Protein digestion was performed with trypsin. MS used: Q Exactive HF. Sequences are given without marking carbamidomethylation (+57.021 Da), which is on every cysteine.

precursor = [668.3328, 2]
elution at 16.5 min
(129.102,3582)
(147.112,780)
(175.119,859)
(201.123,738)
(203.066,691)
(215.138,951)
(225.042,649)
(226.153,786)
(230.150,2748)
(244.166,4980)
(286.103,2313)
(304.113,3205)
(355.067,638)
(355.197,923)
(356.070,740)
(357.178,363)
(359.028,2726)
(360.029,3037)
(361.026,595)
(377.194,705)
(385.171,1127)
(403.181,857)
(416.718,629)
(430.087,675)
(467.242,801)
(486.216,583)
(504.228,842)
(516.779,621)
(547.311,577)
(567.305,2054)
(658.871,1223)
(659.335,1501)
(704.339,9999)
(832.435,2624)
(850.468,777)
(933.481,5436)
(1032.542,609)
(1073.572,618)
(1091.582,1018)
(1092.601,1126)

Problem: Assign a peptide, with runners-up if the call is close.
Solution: SDTVTKPTEAMR (confidence 0.99)

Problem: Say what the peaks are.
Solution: 175.119 y1 | 201.123 internal-TV | 203.066 b2 | 226.153 internal-KP | 230.150 internal-TK | 286.103 b3-H2O | 304.113 b3 | 377.194 y3 | 385.171 b4-H2O | 403.181 b4 | 416.718 y7++ | 467.242 y8++ | 486.216 b5-H2O | 504.228 b5 | 516.779 y9++ | 567.305 y10++ | 659.335 precursor-H2O++ | 704.339 y6 | 832.435 y7 | 933.481 y8 | 1032.542 y9

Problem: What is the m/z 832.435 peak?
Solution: The identity of the m/z 832.435 peak is y7: the last 7 residues (KPTEAMR), charge 1+.

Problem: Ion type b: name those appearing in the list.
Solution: b2, b3, b4 and b5.